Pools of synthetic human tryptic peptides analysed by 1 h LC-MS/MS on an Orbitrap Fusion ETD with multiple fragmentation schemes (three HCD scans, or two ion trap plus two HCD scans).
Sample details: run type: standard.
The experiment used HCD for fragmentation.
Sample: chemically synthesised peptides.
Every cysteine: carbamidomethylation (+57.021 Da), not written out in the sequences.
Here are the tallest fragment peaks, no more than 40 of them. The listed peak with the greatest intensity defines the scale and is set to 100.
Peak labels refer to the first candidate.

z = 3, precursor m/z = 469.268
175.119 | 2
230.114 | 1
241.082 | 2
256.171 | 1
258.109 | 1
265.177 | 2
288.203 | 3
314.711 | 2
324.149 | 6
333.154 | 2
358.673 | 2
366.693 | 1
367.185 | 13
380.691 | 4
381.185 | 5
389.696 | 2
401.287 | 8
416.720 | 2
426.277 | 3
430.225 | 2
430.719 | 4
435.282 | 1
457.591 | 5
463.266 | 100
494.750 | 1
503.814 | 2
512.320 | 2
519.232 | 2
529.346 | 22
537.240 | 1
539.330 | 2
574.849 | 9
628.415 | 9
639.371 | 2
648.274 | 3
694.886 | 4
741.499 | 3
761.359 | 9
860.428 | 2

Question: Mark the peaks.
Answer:
mz,ion
175.119,y1
230.114,a2
241.082,b2-NH3
258.109,b2
265.177,y4^2
288.203,y2
314.711,y5^2
324.149,b6-H2O^2
333.154,b6^2
380.691,b7-H2O^2
381.185,b7-NH3^2
389.696,b7^2
401.287,y3
430.225,b8-H2O^2
430.719,b8-NH3^2
435.282,y7^2
463.266,precursor-H2O^3
494.750,b9-NH3^2
503.814,y8^2
512.320,y4-NH3
519.232,b5-H2O
529.346,y4
537.240,b5
539.330,y9^2
574.849,y10^2
628.415,y5
639.371,y11^2
648.274,b6-NH3
741.499,y6
761.359,b7-NH3
860.428,b8-NH3

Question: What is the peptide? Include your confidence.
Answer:
1. QEAAHQIVQLIR | secure, 99%

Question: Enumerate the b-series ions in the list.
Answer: b2, b5, b6 and b7.

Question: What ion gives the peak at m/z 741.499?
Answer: It is y6 at m/z 741.499: the last 6 residues (IVQLIR), charge 1+.

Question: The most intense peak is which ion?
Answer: m/z 463.266 is labelled precursor-H2O^3, which refers to the whole peptide after loss of water.